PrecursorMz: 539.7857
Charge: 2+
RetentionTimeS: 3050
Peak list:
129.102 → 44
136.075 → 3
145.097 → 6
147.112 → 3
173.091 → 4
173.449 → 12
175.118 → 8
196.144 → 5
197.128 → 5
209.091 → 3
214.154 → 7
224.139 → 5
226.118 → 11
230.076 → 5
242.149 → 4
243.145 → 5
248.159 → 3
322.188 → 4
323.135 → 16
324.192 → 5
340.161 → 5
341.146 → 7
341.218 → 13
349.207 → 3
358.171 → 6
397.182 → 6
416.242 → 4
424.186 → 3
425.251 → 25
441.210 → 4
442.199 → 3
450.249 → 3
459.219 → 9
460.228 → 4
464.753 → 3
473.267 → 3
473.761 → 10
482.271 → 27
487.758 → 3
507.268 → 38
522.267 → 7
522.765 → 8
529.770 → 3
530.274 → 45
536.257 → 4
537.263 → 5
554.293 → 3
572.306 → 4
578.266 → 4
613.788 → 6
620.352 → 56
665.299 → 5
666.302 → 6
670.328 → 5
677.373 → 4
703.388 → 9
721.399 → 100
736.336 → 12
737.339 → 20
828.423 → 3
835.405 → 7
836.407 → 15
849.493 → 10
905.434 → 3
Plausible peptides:
* DNKTLGQFR (99%)
PTMs: none
Molecular formula: C46H75N15O15
Error: +0.1 ppm
Intensity explained: 51%
Cleavages seen: 8 of 8
Neutral mass: 1077.557 Da
Interpreted peaks: y(1)+ = 175.118; b(2)+ = 230.076; internal NK = 243.145; y(2)+ = 322.188; b(3)-H2O+ = 340.161; b(3)-NH3+ = 341.146; b(3)+ = 358.171; y(7)-H2O++ = 416.242; y(7)++ = 425.251; b(4)-H2O+ = 441.210; y(3)+ = 450.249; b(4)+ = 459.219; y(8)-H2O++ = 473.267; y(8)-NH3++ = 473.761; y(8)++ = 482.271; y(4)+ = 507.268; b(5)-H2O+ = 554.293; b(5)+ = 572.306; y(5)+ = 620.352; y(6)-H2O+ = 703.388; y(6)+ = 721.399; y(7)+ = 849.493

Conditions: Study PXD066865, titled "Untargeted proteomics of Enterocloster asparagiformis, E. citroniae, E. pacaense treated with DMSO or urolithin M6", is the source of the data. Recorded for this sample: material: cell lysate; treatment: vehicle (DMSO); time: 4 h. Protein cleavage by trypsin. Instrument used: Orbitrap Fusion.